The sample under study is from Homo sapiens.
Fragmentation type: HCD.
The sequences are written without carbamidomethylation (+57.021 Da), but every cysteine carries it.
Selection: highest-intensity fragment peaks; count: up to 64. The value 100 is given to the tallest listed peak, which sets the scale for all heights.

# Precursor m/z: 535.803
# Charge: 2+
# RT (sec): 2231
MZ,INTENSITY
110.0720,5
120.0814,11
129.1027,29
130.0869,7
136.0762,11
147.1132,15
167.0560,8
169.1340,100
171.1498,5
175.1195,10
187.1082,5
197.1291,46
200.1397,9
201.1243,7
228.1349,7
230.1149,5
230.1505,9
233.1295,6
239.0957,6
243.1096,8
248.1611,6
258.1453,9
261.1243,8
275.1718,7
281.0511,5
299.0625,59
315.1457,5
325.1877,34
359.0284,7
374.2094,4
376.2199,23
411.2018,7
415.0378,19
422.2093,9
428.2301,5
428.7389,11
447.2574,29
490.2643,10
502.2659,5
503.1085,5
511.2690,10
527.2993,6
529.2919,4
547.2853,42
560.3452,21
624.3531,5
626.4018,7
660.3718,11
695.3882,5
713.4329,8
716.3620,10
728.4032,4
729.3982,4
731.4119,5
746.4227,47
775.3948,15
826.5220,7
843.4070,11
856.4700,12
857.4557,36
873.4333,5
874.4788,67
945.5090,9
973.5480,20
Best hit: PVQWLATQK
Probability: 99%
Elemental formula: C50H79N13O13
Matched intensity: 61%
Taxon: Homo sapiens
Order not shown by the fragments: none
Fragment annotation: 129.1027 is y1-H2O, 130.0869 is y1-NH3, 147.1132 is y1, 169.1340 is a2, 197.1291 is b2, 200.1397 is int(VQ-CO), 228.1349 is int(VQ), 230.1149 is int(TQ), 258.1453 is y2-NH3, 275.1718 is y2, 315.1457 is int(QW), 325.1877 is b3, 376.2199 is y3, 428.2301 is int(QWL), 428.7389 is y7-H2O 2+, 447.2574 is y4, 511.2690 is b4, 527.2993 is int(VQWL), 560.3452 is y5, 624.3531 is b5, 695.3882 is b6, 729.3982 is y6-NH3, 746.4227 is y6, 856.4700 is y7-H2O, 857.4557 is y7-NH3, 874.4788 is y7, 973.5480 is y8